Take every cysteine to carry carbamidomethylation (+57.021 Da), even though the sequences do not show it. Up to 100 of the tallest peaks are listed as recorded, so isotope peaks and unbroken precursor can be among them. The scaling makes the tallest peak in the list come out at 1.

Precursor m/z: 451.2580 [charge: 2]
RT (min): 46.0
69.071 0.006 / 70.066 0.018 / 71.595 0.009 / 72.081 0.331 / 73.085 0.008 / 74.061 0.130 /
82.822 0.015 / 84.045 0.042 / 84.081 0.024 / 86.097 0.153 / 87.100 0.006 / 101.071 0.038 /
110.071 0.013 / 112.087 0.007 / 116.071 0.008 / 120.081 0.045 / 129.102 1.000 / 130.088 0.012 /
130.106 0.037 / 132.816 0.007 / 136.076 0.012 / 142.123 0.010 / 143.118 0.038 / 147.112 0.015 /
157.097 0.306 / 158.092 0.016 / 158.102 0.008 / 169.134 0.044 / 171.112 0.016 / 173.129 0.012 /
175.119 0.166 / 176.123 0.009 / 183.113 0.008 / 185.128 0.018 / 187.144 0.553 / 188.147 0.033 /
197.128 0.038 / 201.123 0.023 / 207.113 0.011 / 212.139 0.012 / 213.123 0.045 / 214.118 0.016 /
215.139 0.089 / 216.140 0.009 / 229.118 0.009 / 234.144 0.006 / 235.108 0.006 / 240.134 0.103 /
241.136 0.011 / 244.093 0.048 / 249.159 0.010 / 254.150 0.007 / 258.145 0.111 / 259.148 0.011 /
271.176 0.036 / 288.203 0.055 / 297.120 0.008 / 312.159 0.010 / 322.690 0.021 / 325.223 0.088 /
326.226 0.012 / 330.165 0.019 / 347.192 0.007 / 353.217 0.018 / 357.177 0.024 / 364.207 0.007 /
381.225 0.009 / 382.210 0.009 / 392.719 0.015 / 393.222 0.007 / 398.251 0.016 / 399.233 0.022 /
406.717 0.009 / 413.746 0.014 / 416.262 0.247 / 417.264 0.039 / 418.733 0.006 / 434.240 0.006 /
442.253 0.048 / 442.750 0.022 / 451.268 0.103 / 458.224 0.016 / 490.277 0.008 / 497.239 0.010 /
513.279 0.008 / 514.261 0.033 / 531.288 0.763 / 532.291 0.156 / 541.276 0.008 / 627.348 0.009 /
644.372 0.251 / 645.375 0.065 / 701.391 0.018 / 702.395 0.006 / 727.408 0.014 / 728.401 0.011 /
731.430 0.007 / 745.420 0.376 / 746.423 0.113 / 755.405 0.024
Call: GVTIDQIR (99%)
Modifications: none | Chemical formula: C38H68N12O13 | Theoretical neutral mass: 900.5029 Da | Precursor mass error: -1.6 ppm | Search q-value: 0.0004 | Source protein: Putative polysaccharide biosynthesis protein (PBR_2418, D8DUL9) | Species: Segatella baroniae | Residues whose order the peaks leave open: G1-V2
Fragment matches: 72.081 = imm. V, 73.085 = imm. V M+1, 74.061 = imm. T, 84.045 = imm. Q-NH3, 86.097 = imm. L/I, 87.100 = imm. L/I M+1, 101.071 = imm. Q, 112.087 = imm. R-NH3, 129.102 = a2, 130.106 = a2 M+1, 157.097 = b2, 158.092 = y1-NH3, 158.102 = b2 M+1, 173.129 = int. VT-CO, 175.119 = y1, 176.123 = y1 M+1, 183.113 = int. VT-H2O, 187.144 = int. TI-CO, 188.147 = int. TI-CO M+1, 197.128 = int. TI-H2O, 201.123 = int. VT, 215.139 = int. TI, 216.140 = int. TI M+1, 229.118 = int. ID, 240.134 = b3-H2O, 241.136 = b3-H2O M+1, 244.093 = int. DQ, 258.145 = b3, 259.148 = b3 M+1, 271.176 = y2-NH3, 288.203 = y2, 322.690 = y5^2, 330.165 = int. TID, 353.217 = b4-H2O, 357.177 = int. IDQ, 364.207 = y6-H2O^2, 398.251 = y3-H2O, 399.233 = y3-NH3, 413.746 = y7-H2O^2, 416.262 = y3, 417.264 = y3 M+1, 442.253 = p-H2O^2, 442.750 = p-H2O^2 M+1, 458.224 = int. TIDQ, 513.279 = y4-H2O, 514.261 = y4-NH3, 531.288 = y4, 532.291 = y4 M+1, 627.348 = y5-NH3, 644.372 = y5, 645.375 = y5 M+1, 728.401 = y6-NH3, 745.420 = y6, 746.423 = y6 M+1

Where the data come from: Sampled organism(s): Segatella baroniae B14. The sample: strain: B14; material: cells; medium: M2-B. Digested with trypsin. Spectra from Q Exactive HF, fragmentation method HCD.